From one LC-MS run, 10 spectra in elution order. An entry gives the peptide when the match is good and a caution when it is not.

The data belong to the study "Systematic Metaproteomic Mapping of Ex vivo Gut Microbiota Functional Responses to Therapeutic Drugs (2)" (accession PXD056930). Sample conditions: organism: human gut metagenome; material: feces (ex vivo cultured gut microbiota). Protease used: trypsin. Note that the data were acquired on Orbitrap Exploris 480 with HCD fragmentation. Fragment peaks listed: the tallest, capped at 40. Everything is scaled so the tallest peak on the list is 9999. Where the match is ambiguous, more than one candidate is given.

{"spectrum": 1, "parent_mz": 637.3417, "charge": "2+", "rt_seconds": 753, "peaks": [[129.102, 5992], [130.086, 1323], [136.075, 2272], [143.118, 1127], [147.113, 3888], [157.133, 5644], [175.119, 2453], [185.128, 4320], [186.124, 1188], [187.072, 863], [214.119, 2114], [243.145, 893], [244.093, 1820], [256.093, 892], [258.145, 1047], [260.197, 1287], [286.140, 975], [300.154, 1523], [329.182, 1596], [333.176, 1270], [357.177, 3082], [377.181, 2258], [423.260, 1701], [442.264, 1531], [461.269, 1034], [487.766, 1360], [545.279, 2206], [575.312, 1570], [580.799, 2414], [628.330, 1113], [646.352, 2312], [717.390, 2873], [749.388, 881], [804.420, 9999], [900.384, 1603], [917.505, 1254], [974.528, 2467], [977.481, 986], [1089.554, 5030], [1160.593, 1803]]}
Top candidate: IADGLSAANKGEK
Probability: 99%
Annotated peaks:
147.113: y1
333.176: y3
461.269: y4
575.312: y5
646.352: y6
717.390: y7
804.420: y8
917.505: y9
974.528: y10
487.766: y10++
1089.554: y11
545.279: y11++
1160.593: y12
580.799: y12++
185.128: b2
300.154: b3
357.177: b4
628.330: b7
129.102: y1-H2O
130.086: y1-NH3
258.145: y2-H2O
157.133: a2
329.182: a4
186.124: internal-KG
187.072: internal-AD
243.145: internal-NK
244.093: internal-ADG
286.140: internal-DGL

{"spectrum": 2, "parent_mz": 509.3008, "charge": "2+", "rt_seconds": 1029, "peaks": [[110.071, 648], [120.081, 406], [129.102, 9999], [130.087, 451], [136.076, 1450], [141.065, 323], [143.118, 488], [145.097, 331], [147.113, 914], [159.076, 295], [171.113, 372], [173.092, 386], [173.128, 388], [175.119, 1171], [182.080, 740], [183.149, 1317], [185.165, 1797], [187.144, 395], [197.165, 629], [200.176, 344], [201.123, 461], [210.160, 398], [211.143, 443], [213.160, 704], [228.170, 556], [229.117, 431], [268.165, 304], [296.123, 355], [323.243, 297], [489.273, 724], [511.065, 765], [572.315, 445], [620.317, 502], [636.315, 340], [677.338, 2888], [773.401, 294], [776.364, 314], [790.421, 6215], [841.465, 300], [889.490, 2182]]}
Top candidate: KVLGMVTNR
Probability: 90%
Annotated peaks:
175.119: y1
489.273: y4
620.317: y5
677.338: y6
790.421: y7
889.490: y8
228.170: b2
773.401: y7-NH3
210.160: b2-H2O
211.143: b2-NH3
323.243: b3-H2O
200.176: a2

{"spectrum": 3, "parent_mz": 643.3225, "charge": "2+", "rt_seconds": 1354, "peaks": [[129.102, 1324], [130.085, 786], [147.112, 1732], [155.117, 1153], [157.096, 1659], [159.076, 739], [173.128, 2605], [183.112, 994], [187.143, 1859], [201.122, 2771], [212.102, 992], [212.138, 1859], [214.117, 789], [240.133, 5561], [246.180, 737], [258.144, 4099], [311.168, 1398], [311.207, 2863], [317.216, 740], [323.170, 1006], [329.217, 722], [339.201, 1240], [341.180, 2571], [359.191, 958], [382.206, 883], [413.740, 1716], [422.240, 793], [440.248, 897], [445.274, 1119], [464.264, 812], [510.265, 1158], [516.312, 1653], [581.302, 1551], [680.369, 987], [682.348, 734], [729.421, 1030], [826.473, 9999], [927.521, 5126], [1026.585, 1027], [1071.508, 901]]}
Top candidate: TLDDLNQPDVR
Probability: 60%
Annotated peaks:
1071.508: y9
187.143: a2
Likely also present: VGTVTPNVAQAVK, charge 2, m/z 642.37; its peaks: y1 147.112, b2 157.096, y2 246.180, b3 258.144, y3 317.216, y4 445.274, y5 516.312, y7 729.421, y8 826.473, y9 927.521

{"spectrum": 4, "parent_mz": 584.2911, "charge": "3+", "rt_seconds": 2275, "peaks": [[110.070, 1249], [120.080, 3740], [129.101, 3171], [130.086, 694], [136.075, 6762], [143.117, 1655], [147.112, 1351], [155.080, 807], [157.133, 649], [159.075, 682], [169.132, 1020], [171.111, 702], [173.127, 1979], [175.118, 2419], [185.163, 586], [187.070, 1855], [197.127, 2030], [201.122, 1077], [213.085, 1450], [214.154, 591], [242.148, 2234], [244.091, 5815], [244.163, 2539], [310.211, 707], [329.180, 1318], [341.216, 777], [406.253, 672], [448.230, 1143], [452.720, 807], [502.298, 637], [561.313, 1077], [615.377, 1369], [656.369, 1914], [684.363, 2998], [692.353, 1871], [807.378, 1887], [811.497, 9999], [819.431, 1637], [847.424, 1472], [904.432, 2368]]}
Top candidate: LREEGVYPDMLLC(cam)R
Probability: 99%
Annotated peaks:
175.118: y1
448.230: y3
561.313: y4
692.353: y5
807.378: y6
904.432: y7
452.720: y7++
684.363: b6
847.424: b7
656.369: a6
819.431: a7
136.075: imm Y
Likely also present: DAGIPVIIVDR, charge 2, m/z 584.34; its peaks: b2 187.070, b3 244.091, y4 502.298, y5 615.377, y7 811.497

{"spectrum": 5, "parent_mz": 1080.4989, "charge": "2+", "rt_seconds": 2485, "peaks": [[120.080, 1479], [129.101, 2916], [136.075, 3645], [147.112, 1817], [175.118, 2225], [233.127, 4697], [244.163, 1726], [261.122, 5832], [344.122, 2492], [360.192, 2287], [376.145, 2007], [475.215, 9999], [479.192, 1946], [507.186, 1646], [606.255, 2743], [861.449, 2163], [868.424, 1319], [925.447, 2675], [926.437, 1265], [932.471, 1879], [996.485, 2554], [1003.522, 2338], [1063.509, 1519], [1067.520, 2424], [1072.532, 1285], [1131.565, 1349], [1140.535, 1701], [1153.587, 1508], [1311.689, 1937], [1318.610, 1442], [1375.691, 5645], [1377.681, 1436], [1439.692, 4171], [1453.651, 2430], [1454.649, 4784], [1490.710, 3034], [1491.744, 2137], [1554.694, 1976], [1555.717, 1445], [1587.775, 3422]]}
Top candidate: MDPYVDPFQAAGGSM(ox)VM(ox)IAK
Probability: 90%
Annotated peaks:
147.112: y1
868.424: y8
925.447: y9
996.485: y10
1067.520: y11
1439.692: y14
1554.694: y15
344.122: b3
507.186: b4
606.255: b5
129.101: y1-H2O
861.449: y9-CH4SO
1003.522: y11-CH4SO
1375.691: y14-CH4SO
479.192: a4
360.192: internal-PYV
376.145: internal-DPY
475.215: internal-DPYV
120.080: imm F
136.075: imm Y

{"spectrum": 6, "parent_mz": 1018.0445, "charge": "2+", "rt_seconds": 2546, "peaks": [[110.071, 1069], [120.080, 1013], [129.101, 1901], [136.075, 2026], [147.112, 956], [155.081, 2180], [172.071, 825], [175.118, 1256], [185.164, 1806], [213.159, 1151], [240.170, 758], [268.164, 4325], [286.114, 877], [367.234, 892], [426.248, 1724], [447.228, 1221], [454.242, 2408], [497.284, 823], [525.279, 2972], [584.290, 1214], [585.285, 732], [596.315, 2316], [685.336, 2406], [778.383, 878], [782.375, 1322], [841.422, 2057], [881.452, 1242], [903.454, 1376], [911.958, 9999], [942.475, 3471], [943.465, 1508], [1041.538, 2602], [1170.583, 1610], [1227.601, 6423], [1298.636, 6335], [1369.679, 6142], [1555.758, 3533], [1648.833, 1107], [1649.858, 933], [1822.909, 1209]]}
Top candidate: VIPGLWAAGEVTGVTHGTNR
Probability: 99%
Annotated peaks:
175.118: y1
447.228: y4
584.290: y5
685.336: y6
841.422: y8
942.475: y9
1041.538: y10
1170.583: y11
1227.601: y12
1298.636: y13
1369.679: y14
1555.758: y15
778.383: y15++
1822.909: y18
911.958: y18++
213.159: b2
367.234: b4
903.454: y18-NH3++
185.164: a2
155.081: internal-PG
268.164: internal-IPG
454.242: internal-PGLW
525.279: internal-PGLWA
596.315: internal-PGLWAA
110.071: imm H

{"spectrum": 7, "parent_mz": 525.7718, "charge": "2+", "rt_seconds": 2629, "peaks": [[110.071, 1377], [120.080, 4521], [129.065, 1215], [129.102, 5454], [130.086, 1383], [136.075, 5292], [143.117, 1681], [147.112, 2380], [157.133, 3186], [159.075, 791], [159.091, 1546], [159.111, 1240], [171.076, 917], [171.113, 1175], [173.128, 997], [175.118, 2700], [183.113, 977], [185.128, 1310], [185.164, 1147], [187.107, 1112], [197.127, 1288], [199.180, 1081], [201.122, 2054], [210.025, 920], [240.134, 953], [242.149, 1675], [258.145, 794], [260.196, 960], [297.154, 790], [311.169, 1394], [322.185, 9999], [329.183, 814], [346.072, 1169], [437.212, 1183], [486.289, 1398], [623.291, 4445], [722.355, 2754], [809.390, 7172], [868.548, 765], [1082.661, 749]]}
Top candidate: AGLSVWDFR
Probability: 99%
Annotated peaks:
175.118: y1
322.185: y2
437.212: y3
623.291: y4
722.355: y5
809.390: y6
129.065: b2
242.149: b3
329.183: b4
311.169: b4-H2O
143.117: internal-GL-CO
159.111: internal-SV-CO
171.113: internal-GL
173.128: internal-LS-CO
183.113: internal-LS-H2O
187.107: internal-SV
201.122: internal-LS
240.134: internal-GLS-H2O
258.145: internal-GLS
120.080: imm F
159.091: imm W

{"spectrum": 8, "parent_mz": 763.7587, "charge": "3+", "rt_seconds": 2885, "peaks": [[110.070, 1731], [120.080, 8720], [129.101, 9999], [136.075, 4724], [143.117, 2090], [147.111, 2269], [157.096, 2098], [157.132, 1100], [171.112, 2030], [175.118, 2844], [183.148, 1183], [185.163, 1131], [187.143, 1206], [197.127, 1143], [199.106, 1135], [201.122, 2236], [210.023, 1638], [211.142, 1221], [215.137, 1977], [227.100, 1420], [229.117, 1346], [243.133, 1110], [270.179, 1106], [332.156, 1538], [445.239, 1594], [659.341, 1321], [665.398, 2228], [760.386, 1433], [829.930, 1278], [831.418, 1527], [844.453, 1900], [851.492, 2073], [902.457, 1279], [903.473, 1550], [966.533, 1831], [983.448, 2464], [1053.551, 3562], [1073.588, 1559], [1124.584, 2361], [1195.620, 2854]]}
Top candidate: GVIGFKPGPLQAASDSVYITLR
Probability: 90%
Annotated peaks:
175.118: y1
665.398: y5
851.492: y7
1053.551: y9
1124.584: y10
1195.620: y11
844.453: y16++
157.096: b2
270.179: b3
129.101: a2
143.117: internal-IG-CO
171.112: internal-IG
183.148: internal-PL-CO
187.143: internal-IT-CO
197.127: internal-IT-H2O
211.142: internal-PL
215.137: internal-IT
120.080: imm F
136.075: imm Y

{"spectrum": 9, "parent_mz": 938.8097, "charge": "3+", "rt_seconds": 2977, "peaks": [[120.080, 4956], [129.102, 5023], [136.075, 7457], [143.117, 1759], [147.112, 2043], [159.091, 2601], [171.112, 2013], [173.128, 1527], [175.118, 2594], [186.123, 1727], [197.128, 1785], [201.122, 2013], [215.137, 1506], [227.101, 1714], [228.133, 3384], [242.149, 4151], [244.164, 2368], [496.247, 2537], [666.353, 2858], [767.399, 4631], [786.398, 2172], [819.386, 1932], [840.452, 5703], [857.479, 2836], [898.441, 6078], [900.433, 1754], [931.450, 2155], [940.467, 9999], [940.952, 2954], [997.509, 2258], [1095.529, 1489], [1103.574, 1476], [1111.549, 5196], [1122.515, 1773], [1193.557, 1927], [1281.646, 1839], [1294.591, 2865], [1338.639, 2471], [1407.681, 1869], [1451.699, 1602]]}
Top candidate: AGLEGYEVGKETELGAVNVMTGIYTGR
Probability: 90%
Annotated peaks:
175.118: y1
496.247: y4
666.353: y6
767.399: y7
898.441: y8
997.509: y9
1111.549: y10
1281.646: y12
242.149: b3
819.386: b8
900.433: b18-H2O++
228.133: internal-GAV
136.075: imm Y

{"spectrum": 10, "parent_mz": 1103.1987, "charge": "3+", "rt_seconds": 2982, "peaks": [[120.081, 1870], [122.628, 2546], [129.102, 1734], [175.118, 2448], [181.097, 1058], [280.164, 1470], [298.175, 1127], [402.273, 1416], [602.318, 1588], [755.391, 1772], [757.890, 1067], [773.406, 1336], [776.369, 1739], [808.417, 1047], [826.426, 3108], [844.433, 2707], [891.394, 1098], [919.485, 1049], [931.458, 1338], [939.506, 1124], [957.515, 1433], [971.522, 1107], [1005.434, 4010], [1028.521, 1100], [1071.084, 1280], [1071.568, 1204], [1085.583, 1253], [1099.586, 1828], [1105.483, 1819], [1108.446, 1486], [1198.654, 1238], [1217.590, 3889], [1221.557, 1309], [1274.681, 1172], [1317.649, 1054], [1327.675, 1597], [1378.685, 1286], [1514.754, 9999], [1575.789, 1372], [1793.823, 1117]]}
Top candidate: TKAEVMEAAANAC(cam)DFALPTVLVNDQC(cam)EALR
Probability: 60%
Annotated peaks:
175.118: y1
776.369: y6
891.394: y7
1005.434: y8
1217.590: y10
1514.754: y13
757.890: y13++
931.458: b9
1793.823: b17
280.164: internal-PTV-H2O
298.175: internal-PTV
120.081: imm F